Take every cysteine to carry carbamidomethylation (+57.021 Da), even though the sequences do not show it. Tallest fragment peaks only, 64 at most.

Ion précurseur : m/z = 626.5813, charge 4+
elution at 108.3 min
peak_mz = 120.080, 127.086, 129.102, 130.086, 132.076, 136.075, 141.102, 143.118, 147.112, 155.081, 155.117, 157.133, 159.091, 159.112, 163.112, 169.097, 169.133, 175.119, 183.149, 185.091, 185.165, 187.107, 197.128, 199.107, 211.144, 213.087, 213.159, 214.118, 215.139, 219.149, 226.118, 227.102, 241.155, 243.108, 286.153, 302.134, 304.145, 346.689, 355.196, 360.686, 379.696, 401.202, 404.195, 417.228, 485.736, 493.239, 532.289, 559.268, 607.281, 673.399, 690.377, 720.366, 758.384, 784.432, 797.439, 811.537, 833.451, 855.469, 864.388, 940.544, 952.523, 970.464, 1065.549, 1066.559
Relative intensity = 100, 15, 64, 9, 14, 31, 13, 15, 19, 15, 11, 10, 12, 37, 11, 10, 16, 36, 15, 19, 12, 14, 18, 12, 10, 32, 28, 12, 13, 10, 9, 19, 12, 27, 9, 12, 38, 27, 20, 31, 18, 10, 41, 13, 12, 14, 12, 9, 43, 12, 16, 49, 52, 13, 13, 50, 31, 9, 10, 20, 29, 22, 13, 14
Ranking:
- (+26)-IDTHNIIVNQLVFPDPEKPCK | 85%
PTMs: an acetaldehyde adduct on the N-terminus | Theoretical neutral mass: 2502.2941 Da | Taxon: Homo sapiens | Order taken from the database: I1-H4, V8-V12, P14-D15, P16-E17, P19-C20
Assigned peaks: 120.080 = imm F | 129.102 = y1-H2O | 758.384 = y6 | 720.366 = b6 | 607.281 = b5 | 404.195 = y3 | 304.145 = b5++ | 833.451 = b7 | 360.686 = b6++ | 970.464 = y8 | 355.196 = internal-PEK | 147.112 = y1 | 379.696 = y6++ | 493.239 = b4 | 417.228 = b7++ | 485.736 = y8++ | 532.289 = y4 | 559.268 = y9++ | 130.086 = y1-NH3

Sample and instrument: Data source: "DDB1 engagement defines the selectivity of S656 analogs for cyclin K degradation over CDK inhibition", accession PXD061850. Sample source (organism): Homo sapiens. The sample: strain: OCI-AML5; material: cells. The protease used was trypsin. Peptides were fragmented with HCD and the spectra were recorded on Q Exactive HF.